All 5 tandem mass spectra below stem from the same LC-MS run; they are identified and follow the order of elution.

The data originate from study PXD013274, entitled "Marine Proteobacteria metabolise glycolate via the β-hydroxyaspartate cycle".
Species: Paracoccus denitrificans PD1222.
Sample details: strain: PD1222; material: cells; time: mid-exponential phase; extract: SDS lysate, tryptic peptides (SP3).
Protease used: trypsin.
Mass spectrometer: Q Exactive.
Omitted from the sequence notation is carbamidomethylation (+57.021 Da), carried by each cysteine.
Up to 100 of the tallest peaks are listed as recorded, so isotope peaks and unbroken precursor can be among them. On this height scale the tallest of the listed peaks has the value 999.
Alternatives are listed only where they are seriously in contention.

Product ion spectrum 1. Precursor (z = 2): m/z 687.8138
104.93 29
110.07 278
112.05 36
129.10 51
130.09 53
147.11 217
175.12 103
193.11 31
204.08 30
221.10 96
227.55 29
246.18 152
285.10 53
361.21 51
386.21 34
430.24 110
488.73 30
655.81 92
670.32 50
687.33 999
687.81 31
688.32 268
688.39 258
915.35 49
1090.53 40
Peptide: HM[Oxidation]EIDSDAVDVK - very likely
Calculated monoisotopic mass: 1373.6133 Da | Intensity explained: 37% | Protein's organism: Paracoccus denitrificans | Measured neutral mass: 1373.613 Da
Assigned peaks:
110.07	Imm-H
147.11	y1
246.18	y2
221.10	b2-CH4SO
655.81	parent-CH4SO^2
130.09	y1-NH3
285.10	b2
361.21	y3
129.10	y1-H2O
915.35	b8
1090.53	y10
687.81	parent^2

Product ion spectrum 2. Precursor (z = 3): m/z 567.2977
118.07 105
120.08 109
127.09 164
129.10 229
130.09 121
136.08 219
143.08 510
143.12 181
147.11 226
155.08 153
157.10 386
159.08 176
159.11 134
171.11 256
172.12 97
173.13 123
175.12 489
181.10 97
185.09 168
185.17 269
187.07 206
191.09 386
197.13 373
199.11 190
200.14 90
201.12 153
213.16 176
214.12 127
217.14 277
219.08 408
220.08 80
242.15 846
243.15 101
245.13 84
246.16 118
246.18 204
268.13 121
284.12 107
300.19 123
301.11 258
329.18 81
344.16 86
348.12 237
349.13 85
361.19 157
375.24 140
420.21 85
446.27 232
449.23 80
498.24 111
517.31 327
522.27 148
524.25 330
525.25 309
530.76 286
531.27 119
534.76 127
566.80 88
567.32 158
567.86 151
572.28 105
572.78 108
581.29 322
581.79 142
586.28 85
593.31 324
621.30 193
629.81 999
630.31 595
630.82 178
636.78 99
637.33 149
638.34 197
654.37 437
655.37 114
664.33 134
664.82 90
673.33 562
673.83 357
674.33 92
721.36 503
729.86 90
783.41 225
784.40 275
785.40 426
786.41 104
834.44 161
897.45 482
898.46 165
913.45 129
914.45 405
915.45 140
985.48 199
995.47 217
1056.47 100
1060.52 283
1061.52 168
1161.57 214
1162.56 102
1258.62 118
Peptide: AAVLSPTYNEHAASLR - near certain
Calculated monoisotopic mass: 1698.8689 Da | Intensity explained: 56% | Protein's organism: Paracoccus denitrificans | Measured neutral mass: 1698.871 Da
Assigned peaks:
629.81	y11^2
242.15	b3
630.31	y11^2+i
673.33	y12^2
143.08	b2
721.36	y13-NH3^2
175.12	y1
897.45	y8
654.37	y6
157.10	internal-SP-CO
673.83	y12^2+i
517.31	y5
581.29	y10^2
530.76	y9^2
1060.52	y9
185.17	internal-VL-CO
171.11	internal-AV
446.27	y4
783.41	y7
136.08	Imm-Y
1161.57	y10
621.30	y11-NH3^2
199.11	internal-PT
143.12	internal-AV-CO
630.82	y11^2+2i
159.08	internal-AS
213.16	internal-VL
185.09	internal-SP
1061.52	y9+i
898.46	y8+i
201.12	internal-LS
581.79	y10^2+i
375.24	y3
664.33	y12-H2O^2
173.13	internal-LS-CO
300.19	internal-VLS
531.27	y9^2+i
1258.62	y11
655.37	y6+i
572.78	y10-NH3^2
572.28	y10-H2O^2
243.15	b3+i
181.10	internal-PT-H2O
674.33	y12^2+2i
664.82	y12-H2O^2+i
449.23	y8^2
Likely co-fragmented peptide: M[Oxidation]AEFIYGER (2+, m/z 566.26): b2 219.08, b3 348.12, y3 361.19, y4 524.25, y5 637.33, y6 784.40, y7 913.45

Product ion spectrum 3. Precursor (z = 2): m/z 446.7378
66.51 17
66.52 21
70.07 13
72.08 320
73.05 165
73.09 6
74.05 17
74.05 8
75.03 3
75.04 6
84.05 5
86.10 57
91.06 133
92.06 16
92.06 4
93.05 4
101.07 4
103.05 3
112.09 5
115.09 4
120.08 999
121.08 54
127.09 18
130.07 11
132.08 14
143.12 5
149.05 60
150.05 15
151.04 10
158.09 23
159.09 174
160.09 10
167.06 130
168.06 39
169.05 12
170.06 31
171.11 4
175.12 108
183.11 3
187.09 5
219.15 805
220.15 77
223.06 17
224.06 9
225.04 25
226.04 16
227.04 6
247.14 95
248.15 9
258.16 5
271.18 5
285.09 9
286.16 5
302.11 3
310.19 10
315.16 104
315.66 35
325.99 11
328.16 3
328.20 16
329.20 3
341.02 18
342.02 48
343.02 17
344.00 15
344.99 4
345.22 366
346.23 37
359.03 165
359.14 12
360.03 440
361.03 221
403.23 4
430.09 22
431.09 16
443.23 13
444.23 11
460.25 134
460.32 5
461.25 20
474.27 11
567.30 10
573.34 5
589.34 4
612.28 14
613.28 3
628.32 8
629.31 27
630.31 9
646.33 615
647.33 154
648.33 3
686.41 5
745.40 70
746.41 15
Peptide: FVWDGLR - near certain
Calculated monoisotopic mass: 891.4603 Da | Intensity explained: 70% | Measured neutral mass: 891.461 Da
Assigned peaks:
120.08	Imm-F
219.15	a2
646.33	y5
345.22	y3
72.08	Imm-V
159.09	Imm-W
647.33	y5+i
460.25	y4
175.12	y1
315.16	y5-NH3^2
247.14	b2
220.15	a2+i
745.40	y6
86.10	Imm-L/I
121.08	Imm-F+i
346.23	y3+i
315.66	y5-NH3^2+i
629.31	y5-NH3
158.09	y1-NH3
461.25	y4+i
328.20	y3-NH3
746.41	y6+i
443.23	y4-NH3
359.14	internal-WDG
160.09	Imm-W+i
248.15	b2+i
630.31	y5-NH3+i
628.32	y5-H2O
73.09	Imm-V+i
258.16	internal-VW-CO
271.18	y2-NH3
286.16	internal-VW
143.12	internal-GL-CO
112.09	Imm-R-NH3
171.11	internal-GL
302.11	internal-WD
648.33	y5+2i

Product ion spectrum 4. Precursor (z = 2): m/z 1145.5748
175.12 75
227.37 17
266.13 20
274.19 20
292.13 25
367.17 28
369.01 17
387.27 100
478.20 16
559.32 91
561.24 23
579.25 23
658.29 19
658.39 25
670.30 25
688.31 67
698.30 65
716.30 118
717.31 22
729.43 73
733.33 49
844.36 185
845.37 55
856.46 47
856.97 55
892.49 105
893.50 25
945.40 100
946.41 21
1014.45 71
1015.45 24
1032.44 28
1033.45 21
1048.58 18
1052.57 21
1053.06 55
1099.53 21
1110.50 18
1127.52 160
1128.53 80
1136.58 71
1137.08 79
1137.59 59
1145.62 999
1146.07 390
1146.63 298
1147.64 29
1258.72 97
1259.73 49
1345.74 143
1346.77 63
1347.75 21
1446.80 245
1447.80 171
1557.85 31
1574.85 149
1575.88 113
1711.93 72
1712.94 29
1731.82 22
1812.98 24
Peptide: ADYQTHQTSLPGVYAVGDIVR - near certain
Calculated monoisotopic mass: 2289.1390 Da | Intensity explained: 56% | Protein's organism: Paracoccus denitrificans | Measured neutral mass: 2289.135 Da
Assigned peaks:
1446.80	y14
844.36	b7
1447.80	y14+i
1127.52	b10-H2O
1574.85	y15
1345.74	y13
716.30	b6
892.49	y8
387.27	y3
945.40	b8
1258.72	y12
559.32	y5
1137.08	parent-H2O^2+i
175.12	y1
729.43	y7
1711.93	y16
1136.58	parent-H2O^2
1014.45	b9-H2O
688.31	a6
698.30	b6-H2O
1137.59	parent-H2O^2+2i
856.97	y16^2+i
1259.73	y12+i
856.46	y16^2
1557.85	y15-NH3
1712.94	y16+i
1032.44	b9
367.17	internal-QTH
893.50	y8+i
658.39	y6
292.13	internal-YQ
1015.45	b9-H2O+i
1812.98	y17
579.25	b5
561.24	b5-H2O
1731.82	b16
717.31	b6+i
1052.57	y19^2
1033.45	b9+i
266.13	internal-HQ
274.19	y2
1048.58	y10
478.20	b4

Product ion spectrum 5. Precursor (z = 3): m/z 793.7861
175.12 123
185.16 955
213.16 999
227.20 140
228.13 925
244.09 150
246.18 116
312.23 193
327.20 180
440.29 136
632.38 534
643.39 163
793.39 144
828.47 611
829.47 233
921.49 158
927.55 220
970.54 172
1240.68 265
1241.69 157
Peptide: VLVQVTATDVIHAWTIPAFAVK - very likely
Calculated monoisotopic mass: 2378.3362 Da | Intensity explained: 68% | Measured neutral mass: 2378.336 Da
Assigned peaks:
213.16	b2
185.16	a2
228.13	internal-VQ
632.38	y6
1240.68	y11
312.23	b3
327.20	internal-VQV
970.54	y18^2
440.29	b4
246.18	y2